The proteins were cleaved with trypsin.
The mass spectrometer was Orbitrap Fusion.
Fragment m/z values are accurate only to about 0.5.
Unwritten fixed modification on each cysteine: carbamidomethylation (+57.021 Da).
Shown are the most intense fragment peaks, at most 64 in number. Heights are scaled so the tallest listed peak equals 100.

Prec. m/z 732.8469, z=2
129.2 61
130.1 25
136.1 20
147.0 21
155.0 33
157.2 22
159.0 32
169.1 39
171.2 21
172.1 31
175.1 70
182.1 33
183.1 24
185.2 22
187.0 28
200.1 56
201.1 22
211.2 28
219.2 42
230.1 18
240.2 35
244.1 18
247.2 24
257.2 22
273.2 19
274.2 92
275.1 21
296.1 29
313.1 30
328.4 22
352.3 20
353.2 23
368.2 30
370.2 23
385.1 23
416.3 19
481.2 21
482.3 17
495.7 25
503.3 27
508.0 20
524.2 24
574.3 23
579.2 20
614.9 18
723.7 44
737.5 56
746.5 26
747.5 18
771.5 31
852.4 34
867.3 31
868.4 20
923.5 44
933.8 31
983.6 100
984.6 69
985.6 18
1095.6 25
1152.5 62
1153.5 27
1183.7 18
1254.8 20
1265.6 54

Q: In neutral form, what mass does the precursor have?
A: That works out to 1463.679 Da: (m/z − 1.00728) × 2.

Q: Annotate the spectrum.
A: 175.1 y1 | 579.2 y4 | 737.5 y6 | 852.4 y7 | 923.5 y8 | 1095.6 y10 | 1152.5 y11 | 1265.6 y12 | 200.1 b2 | 313.1 b3 | 370.2 b4 | 157.2 y1-H2O | 182.1 b2-H2O | 296.1 b3-NH3 | 352.3 b4-H2O | 353.2 b4-NH3 | 524.2 b6-H2O | 172.1 a2 | 723.7 parent-H2O²⁺ | 159.0 Imm-W | 1153.5 y11 M+1

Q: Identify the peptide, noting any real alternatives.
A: QALGGDADSAAWFR [99%]

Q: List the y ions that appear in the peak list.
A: y1, y4, y6, y7, y8, y10, y11 and y12.

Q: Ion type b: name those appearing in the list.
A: b2, b3 and b4.